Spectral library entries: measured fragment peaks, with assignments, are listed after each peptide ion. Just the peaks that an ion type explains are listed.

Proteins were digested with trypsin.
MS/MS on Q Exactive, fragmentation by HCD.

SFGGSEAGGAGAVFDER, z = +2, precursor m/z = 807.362
120.0806 241 imm F
175.1195 161 y1
202.0827 161 int(GGS)
207.1124 441 a2
235.1070 168 b2
304.1628 927 y2
665.3167 225 y5
793.3812 317 y7
864.4293 176 y8
921.4325 400 y9
978.4640 999 y10
1049.4966 786 y11
1178.5432 228 y12
1265.5964 196 y13
1379.6133 176 y15
Confidence: confident, 99%